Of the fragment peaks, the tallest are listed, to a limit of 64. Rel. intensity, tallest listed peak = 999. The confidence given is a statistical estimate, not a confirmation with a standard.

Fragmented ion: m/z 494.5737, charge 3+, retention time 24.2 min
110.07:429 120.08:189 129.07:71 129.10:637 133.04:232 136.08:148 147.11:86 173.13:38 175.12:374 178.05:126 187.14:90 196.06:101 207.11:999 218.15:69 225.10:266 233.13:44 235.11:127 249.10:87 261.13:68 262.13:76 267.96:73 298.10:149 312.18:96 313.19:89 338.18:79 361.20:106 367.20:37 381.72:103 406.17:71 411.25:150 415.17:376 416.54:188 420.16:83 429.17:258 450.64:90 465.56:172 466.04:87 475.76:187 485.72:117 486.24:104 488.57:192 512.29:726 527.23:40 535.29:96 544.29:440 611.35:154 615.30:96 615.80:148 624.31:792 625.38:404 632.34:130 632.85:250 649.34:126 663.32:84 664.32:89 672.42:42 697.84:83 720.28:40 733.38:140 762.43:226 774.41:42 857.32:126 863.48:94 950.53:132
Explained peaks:
207.11: a2
624.31: y10++
512.29: y4
544.29: y9++
110.07: imm. H
625.38: y5
175.12: y1
225.10: internal-HS
429.17: b7++
133.04: imm. C(cam)
762.43: y6
488.57: precursor-H2O+++
120.08: imm. F
416.54: y10+++
475.76: y8++
465.56: y11+++
411.25: y3
298.10: internal-C[+57.0215]H
615.80: y10-NH3++
235.11: b2
381.72: y6++
615.30: y10-H2O++
312.18: y2
535.29: y9-H2O++
863.48: y7
313.19: y5++
697.84: y11++
420.16: b7-H2O++
338.18: internal-TVH
720.28: b6
527.23: b9-H2O++
Best match: SFC[+57.0215]HSTHLTVHR [very strong, 99%]
Modifications: carbamidomethylation on C3 | Chemical formula: C63H96N22O18S | Intensity explained: 65% | From protein: Zinc finger protein 8 (ZNF8, P17098) | Protein positions: 321-332 | Species: Homo sapiens | Stretches of unproven order: none

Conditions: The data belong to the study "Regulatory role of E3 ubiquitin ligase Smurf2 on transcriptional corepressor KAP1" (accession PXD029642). Sample species: Homo sapiens. Experimental condition: strain: HEK293T; material: cells; genotype: FLAG-KAP1 overexpression. Digestion: trypsin. Run on Q Exactive, fragmented with HCD.